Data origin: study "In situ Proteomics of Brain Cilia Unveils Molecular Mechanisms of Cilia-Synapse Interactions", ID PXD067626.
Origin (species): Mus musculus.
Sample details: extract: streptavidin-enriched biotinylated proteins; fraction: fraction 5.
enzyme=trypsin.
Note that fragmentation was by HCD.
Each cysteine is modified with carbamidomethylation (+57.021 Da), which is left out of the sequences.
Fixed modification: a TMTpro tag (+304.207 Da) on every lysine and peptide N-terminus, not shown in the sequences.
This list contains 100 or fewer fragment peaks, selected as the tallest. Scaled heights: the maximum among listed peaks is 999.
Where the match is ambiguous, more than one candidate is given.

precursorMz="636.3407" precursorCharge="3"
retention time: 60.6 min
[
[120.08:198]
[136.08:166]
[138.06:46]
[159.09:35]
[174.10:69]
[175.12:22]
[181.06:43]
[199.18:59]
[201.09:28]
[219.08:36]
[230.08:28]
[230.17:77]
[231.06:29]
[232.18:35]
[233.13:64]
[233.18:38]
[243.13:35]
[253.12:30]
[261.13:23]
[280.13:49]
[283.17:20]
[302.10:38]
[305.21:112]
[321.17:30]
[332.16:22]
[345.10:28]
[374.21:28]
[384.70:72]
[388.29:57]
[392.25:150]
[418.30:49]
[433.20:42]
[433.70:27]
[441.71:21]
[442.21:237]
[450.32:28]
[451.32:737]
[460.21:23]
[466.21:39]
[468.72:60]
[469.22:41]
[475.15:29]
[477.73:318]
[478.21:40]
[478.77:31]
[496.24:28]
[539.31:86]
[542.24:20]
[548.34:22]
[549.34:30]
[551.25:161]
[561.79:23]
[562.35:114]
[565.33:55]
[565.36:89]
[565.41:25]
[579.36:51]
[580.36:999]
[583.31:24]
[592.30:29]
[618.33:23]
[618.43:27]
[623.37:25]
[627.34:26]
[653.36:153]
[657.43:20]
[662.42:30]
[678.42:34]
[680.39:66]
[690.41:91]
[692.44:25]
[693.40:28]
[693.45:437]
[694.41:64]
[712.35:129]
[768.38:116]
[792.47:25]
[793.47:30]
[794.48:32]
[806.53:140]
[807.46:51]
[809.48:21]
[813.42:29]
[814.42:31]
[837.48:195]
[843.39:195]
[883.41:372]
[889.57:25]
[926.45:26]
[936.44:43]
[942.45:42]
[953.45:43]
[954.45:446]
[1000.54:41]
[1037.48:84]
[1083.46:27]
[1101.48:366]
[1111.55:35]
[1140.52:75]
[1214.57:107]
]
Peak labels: 451.32 -> y1 +K; 580.36 -> y2 +E; 693.45 -> y3 +I; 806.53 -> y4 +L; 392.25 -> b1 +S; 539.31 -> b2 +F; 653.36 -> b3 +N; 768.38 -> b4 +D; 883.41 -> b5 +D; 954.45 -> b6 +A; 1101.48 -> b7 +M(+15.99); 1214.57 -> b8 +L; 562.35 -> y2-H2O; 889.57 -> y5-CH4SO; 936.44 -> b6-H2O; 1037.48 -> b7-CH4SO; 1083.46 -> b7-H2O; 926.45 -> a6; 219.08 -> internal AM(+15.99); 230.08 -> internal ND; 231.06 -> internal DD; 233.13 -> internal M(+15.99)L-CO; 243.13 -> internal IE; 261.13 -> internal M(+15.99)L; 302.10 -> internal DDA; 332.16 -> internal AM(+15.99)L; 345.10 -> internal NDD; 374.21 -> internal M(+15.99)LI; 120.08 -> immonium F; 305.21 -> cleaved tag
Sequence: SFNDDAM(+15.99)LIEK
Confidence: firm
Modifications: oxidation on M7 | Elemental formula: C71[13C]14H137N15[15N]4O27S | Matched intensity: 57% | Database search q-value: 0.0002 | Source protein: Methylcrotonoyl-CoA carboxylase subunit alpha, mitochondrial (Mccc1, Q99MR8) | Protein positions: 234-244 | Species: Mus musculus | Precursor neutral mass: 1906.000 Da | Residues whose order the peaks leave open: none